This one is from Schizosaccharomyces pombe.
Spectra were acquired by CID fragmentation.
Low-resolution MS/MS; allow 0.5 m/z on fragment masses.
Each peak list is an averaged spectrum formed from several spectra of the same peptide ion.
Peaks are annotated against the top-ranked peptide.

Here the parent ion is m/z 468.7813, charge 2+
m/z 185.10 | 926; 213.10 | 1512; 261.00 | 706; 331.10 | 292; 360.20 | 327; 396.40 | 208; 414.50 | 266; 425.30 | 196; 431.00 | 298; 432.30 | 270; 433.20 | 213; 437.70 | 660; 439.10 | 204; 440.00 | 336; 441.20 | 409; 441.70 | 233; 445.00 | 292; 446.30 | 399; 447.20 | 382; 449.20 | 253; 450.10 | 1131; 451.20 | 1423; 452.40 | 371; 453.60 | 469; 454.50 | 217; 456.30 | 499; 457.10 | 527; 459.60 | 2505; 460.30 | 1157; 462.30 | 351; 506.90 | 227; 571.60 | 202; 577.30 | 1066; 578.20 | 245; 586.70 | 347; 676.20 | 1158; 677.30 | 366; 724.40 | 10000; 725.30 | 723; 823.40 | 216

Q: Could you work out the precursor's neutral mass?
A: 935.548 Da = 2 × (m/z − 1.00728).

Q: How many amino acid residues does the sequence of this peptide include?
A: The peptide has 8 residues.

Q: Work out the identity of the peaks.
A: y5 577.30, y6 724.40, y7 823.40, b2 213.10, b3 360.20, b6 677.30, a2 185.10, precursor-H2O^2+ 459.60, y5 13C 578.20, y6 13C 725.30

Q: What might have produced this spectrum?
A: {"IVFYPGIK": 0.99}

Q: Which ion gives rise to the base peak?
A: Ion: y6. m/z: 724.40. Corresponds to the last 6 residues (FYPGIK), charge 1+.

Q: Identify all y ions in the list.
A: y5, y6 and y7.

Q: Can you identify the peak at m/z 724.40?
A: m/z 724.40: y6, the last 6 residues (FYPGIK), charge 1+.